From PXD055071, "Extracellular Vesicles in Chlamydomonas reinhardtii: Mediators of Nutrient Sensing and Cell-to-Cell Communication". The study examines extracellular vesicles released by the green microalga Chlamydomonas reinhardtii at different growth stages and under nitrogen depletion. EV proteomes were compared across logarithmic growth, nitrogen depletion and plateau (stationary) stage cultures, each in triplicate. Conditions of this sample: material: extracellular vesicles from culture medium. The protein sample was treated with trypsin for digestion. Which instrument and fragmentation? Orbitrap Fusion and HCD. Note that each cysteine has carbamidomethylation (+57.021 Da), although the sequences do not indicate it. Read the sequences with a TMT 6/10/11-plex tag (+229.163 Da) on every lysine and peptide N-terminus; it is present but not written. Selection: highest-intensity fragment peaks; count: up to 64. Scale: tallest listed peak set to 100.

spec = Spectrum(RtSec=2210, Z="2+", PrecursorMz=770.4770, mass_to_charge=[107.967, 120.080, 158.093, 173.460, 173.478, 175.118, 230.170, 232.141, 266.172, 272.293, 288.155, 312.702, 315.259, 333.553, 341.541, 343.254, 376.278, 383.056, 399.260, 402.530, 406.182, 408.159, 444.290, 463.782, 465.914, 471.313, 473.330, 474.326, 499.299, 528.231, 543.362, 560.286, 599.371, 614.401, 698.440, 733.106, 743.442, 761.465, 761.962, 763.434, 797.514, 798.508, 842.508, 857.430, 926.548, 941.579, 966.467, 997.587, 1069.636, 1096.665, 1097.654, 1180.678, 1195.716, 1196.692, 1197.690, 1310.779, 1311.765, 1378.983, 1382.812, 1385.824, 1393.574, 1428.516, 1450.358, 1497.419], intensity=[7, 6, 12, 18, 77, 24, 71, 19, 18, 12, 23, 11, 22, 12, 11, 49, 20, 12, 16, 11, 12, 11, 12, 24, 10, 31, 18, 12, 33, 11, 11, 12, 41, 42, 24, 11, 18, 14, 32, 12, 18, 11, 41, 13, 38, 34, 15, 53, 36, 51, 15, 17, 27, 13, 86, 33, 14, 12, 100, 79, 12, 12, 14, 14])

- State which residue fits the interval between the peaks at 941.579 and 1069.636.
  Delta = 128.057; match: glutamine (Q) (residue mass 128.059).

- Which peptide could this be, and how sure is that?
  1. LQQVVEAVVLGR	0.99

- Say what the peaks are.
  158.093 -> y1-NH3; 175.118 -> y1; 230.170 -> intact tag; 232.141 -> y2; 315.259 -> a1; 343.254 -> b1; 444.290 -> y4; 471.313 -> b2; 543.362 -> y5; 599.371 -> b3; 614.401 -> y6; 698.440 -> b4; 743.442 -> y7; 761.465 -> precursor-H2O++; 761.962 -> precursor-NH3++; 797.514 -> b5; 842.508 -> y8; 926.548 -> b6; 941.579 -> y9; 997.587 -> b7; 1069.636 -> y10; 1096.665 -> b8; 1180.678 -> y11-NH3; 1195.716 -> b9; 1197.690 -> y11

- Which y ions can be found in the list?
  y1, y2, y4, y5, y6, y7, y8, y9, y10 and y11.

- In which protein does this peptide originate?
  S1 motif domain-containing protein (CHLRE_10g428750v5, A0A2K3D9Q2), residues 1268 to 1279.

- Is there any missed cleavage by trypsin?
  No missed sites.